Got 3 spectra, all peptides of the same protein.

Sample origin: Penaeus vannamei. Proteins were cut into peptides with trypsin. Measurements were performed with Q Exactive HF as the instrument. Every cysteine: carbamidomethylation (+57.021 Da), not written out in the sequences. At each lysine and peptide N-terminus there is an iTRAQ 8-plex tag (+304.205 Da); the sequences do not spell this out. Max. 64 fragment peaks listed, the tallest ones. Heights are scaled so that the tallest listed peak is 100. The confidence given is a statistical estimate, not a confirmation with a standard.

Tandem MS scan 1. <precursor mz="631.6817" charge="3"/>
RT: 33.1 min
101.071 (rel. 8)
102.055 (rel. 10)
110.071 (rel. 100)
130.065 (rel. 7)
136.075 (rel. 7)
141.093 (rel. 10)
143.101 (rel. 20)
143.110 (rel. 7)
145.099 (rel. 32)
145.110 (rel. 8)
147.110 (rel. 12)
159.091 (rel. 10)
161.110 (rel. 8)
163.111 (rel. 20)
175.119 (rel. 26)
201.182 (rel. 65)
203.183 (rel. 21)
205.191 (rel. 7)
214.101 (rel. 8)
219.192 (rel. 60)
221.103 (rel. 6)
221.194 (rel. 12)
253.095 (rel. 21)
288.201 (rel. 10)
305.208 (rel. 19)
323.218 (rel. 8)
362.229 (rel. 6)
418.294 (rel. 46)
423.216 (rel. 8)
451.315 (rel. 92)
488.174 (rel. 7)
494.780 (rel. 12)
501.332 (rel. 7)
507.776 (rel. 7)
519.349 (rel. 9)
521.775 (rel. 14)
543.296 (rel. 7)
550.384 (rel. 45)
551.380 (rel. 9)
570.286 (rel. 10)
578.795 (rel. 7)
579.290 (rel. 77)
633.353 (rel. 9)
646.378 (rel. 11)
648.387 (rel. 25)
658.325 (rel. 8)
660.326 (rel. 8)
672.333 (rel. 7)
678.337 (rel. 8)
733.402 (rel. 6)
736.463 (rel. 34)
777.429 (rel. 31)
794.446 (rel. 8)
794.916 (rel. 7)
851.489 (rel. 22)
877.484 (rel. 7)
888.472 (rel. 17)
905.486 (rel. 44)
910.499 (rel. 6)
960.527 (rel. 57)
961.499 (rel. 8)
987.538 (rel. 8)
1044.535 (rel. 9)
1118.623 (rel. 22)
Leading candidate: LTEEQHDWVK (prob. 99%)
Fragment annotation: 101.071 imm Q, 102.055 imm E, 110.071 imm H, 159.091 imm W, 418.294 b1+, 451.315 y1+, 494.780 y5++, 501.332 b2-H2O+, 519.349 b2+, 521.775 b6++, 550.384 y2+, 570.286 b7-H2O++, 579.290 b7++, 648.387 b3+, 672.333 b8++, 736.463 y3+, 777.429 b4+, 851.489 y4+, 888.472 b5-NH3+, 905.486 b5+

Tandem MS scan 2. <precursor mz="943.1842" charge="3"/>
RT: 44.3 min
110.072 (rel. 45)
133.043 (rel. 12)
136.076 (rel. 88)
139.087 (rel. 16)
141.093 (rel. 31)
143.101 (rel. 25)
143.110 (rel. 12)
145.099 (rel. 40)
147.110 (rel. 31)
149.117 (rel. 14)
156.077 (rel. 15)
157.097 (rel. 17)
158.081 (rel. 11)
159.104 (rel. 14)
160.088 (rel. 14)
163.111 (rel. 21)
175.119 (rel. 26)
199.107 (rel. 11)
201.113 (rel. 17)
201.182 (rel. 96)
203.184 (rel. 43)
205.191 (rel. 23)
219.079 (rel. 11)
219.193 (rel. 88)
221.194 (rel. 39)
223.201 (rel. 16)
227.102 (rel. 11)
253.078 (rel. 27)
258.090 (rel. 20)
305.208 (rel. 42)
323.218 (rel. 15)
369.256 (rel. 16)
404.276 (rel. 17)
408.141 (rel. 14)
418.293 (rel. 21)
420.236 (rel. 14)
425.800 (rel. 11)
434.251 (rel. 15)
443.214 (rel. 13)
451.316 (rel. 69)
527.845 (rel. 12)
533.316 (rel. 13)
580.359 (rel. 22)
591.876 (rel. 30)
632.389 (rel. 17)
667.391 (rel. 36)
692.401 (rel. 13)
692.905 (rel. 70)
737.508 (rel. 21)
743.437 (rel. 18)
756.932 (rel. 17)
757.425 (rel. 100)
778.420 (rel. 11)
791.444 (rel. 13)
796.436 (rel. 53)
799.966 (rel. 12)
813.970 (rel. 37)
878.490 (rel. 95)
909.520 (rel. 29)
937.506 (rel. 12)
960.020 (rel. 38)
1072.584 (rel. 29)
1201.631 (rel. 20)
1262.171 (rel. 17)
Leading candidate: KLGFQSDEIEYIESEK (prob. 99%)
Fragment annotation: 136.076 imm Y, 369.256 b1++, 425.800 b2++, 451.316 y1+, 527.845 b4++, 580.359 y2+, 591.876 b5++, 667.391 y3+, 692.905 b7++, 737.508 b1+, 757.425 b8++, 778.420 y4-H2O+, 796.436 y4+, 813.970 b9++, 878.490 b10++, 909.520 y5+, 937.506 prec-NH3+++, 960.020 b11++, 1072.584 y6+, 1201.631 y7+

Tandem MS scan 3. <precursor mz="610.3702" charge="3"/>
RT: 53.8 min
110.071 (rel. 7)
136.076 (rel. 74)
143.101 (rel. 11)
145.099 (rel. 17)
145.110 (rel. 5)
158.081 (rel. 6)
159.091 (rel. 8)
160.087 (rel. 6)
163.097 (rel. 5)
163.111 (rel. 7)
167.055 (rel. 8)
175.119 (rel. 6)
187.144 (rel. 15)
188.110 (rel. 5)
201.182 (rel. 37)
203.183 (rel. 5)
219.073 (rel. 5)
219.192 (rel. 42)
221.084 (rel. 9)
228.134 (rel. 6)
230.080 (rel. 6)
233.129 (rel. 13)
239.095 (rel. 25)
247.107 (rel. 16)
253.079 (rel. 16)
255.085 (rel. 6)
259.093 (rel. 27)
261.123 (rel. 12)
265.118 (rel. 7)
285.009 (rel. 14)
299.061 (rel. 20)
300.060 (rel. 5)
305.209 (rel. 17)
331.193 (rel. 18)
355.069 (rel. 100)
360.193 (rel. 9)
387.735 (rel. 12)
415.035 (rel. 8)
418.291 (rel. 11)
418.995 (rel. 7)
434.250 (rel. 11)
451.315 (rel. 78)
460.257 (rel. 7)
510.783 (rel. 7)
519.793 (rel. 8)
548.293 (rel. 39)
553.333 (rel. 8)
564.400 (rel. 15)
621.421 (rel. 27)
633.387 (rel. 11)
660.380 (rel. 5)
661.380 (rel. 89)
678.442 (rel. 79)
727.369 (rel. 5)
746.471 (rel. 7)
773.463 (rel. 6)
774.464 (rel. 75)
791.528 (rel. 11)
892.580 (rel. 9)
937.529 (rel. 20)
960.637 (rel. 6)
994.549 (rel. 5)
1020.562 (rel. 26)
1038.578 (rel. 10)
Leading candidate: ENLLYTLGGLK (prob. 99%)
Fragment annotation: 136.076 imm Y, 228.134 internal-NL, 247.107 internal-YT-H2O, 265.118 internal-YT, 305.209 whole tag, 434.250 b1+, 451.315 y1+, 548.293 b2+, 564.400 y2+, 621.421 y3+, 633.387 a3+, 661.380 b3+, 678.442 y4+, 746.471 a4+, 774.464 b4+, 791.528 y5+, 892.580 y6+, 937.529 b5+, 1020.562 b6-H2O+, 1038.578 b6+

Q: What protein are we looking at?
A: THO complex subunit 1 (C7M84_022467, A0A3R7MJG4).

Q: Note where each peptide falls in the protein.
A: LTEEQHDWVK (306-315), KLGFQSDEIEYIESEK (590-605), ENLLYTLGGLK (634-644).

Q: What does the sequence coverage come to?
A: 37 of 654 residues, which is 6%.